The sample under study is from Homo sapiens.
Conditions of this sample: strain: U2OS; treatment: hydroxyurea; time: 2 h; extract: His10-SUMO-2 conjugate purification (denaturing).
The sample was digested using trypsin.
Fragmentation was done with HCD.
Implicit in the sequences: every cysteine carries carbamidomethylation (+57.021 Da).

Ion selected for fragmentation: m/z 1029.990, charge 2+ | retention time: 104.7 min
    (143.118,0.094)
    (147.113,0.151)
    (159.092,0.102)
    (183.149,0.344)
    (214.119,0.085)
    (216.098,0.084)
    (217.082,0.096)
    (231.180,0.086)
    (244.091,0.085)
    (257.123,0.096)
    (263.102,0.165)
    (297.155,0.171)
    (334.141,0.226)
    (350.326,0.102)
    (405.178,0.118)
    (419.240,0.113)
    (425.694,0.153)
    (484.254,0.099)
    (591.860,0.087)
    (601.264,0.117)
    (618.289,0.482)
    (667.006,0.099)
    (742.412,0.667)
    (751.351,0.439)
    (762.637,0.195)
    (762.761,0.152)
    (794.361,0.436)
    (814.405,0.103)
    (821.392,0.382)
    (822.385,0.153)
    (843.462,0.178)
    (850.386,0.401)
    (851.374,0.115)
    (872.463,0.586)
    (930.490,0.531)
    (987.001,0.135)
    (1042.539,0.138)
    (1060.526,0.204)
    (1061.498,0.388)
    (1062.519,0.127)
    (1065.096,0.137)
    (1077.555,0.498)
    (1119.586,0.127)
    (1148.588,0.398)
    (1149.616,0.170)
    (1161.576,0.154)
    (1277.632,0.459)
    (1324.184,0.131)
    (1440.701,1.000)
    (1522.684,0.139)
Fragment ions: y(1) (147.11); y(6) (742.41); y(7) (843.46); y(8) (930.49); y(9) (1077.56); y(10) (1148.59); y(11) (1277.63); y(12) (1440.70); b(2) (263.10); b(3) (334.14); b(4) (405.18); b(6) (618.29); y(9)-NH3 (1060.53); b(6)-NH3 (601.26); internal NV (214.12); internal QQ (257.12)
Potential peptides:
1. DFAANVYEAFSTPQQLEK isolated at M+1: likely, 80%
2. DFAAN[Deamidated]VYEAFSTPQQLEK: long shot, 10%
The 1 Da shift has two readings: isotope or deamidation.
Protein: Peroxisomal biogenesis factor 3 (PEX3, P56589)
Residues: 356-373
Protein's organism: Homo sapiens
Observed mass: 2057.965 Da (M+1 peak)